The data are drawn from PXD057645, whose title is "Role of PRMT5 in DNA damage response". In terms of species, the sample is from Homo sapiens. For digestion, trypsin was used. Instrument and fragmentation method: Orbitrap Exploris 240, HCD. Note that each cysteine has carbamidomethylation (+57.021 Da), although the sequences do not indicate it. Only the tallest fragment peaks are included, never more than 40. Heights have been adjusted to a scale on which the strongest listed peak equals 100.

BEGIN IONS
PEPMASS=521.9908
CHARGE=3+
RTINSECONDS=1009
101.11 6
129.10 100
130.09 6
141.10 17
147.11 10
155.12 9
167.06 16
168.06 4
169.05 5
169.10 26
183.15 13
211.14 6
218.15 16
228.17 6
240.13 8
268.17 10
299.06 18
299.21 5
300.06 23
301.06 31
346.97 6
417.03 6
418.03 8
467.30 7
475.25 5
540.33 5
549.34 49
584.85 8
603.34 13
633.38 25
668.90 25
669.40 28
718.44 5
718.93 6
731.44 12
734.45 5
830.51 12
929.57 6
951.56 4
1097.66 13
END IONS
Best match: KVAPAPAVVKKQEAK (confidence 99%)
Formula: C71H126N20O19 | Error: -0.2 ppm | Explained intensity: 76% | Observed mass: 1562.951 Da | Residues the ladder does not order: P6-A7, Q12-E13
Assignments: y1-H2O = 129.10, y10++ = 549.34, y13++ isotope = 669.40, AP internal = 169.10, y12++ = 633.38, y13++ = 668.90, b3-H2O++ = 141.10, y2 = 218.15, y5 = 603.34, y10 = 1097.66, y6 = 731.44, y7 = 830.51, y1 = 147.11, VAP internal = 268.17, y11++ = 584.85, APA internal = 240.13, b5 = 467.30, y1-NH3 = 130.09, y14++ isotope = 718.93, a1 = 101.11, b2 = 228.17, b2-NH3 = 211.14, y8 = 929.57, b3 = 299.21, y14++ = 718.44, y10-H2O++ = 540.33, b8 = 734.45, y4 = 475.25